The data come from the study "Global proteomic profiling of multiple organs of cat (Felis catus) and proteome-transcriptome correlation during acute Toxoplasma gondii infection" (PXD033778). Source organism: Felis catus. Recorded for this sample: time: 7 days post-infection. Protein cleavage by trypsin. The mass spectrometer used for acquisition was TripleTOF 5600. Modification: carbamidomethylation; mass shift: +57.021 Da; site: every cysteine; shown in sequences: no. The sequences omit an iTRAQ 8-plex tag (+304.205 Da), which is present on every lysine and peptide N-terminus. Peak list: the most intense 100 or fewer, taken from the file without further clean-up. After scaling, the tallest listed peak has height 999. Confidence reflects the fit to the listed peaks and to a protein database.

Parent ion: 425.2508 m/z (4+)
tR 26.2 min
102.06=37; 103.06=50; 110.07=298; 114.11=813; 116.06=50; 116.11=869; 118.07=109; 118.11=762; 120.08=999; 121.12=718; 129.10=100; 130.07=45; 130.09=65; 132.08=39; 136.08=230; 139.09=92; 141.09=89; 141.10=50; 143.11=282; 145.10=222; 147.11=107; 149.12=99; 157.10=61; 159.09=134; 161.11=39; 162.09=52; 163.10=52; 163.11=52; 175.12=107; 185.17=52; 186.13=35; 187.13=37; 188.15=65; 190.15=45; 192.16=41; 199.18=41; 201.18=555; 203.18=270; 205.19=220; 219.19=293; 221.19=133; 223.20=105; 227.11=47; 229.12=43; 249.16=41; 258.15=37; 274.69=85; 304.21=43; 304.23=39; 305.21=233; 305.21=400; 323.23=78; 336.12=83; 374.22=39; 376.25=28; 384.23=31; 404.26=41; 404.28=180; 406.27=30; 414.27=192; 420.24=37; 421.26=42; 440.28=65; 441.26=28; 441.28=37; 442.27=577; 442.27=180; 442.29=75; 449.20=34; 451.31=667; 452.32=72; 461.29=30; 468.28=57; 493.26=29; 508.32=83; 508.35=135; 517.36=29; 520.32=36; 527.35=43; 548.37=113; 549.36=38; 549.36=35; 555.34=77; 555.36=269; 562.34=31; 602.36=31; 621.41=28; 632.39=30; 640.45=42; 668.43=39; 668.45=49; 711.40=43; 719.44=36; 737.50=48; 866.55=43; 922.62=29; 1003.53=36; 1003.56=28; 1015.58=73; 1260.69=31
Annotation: y1 = 451.31, y2 = 548.37, y2++ = 274.69, b1 = 442.27, b2 = 555.36, b3 = 668.43, b6 = 1003.56, a1 = 414.27, a2 = 527.35, a3 = 640.45, int YGD = 336.12, int LYGD = 449.20, immonium H = 110.07, immonium Y = 136.08, cleaved tag = 305.21, reporter ion = 114.11, reporter ion = 116.11, reporter ion = 118.11, reporter ion = 121.12, y1 isotope = 452.32
Peptide call: HLLYGDFPK
Conf.: confident
Lower-ranked matches: none
Modified residues: only the fixed ones
Chemical formula: C67[13C]14H124N18[15N]2O19
Theoretical neutral mass: 1696.9762 Da
Mass error: -1.2 ppm
Share of listed intensity explained: 44%
Cleavages seen: 6 of 8
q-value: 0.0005
Stretches of unproven order: Y4-D6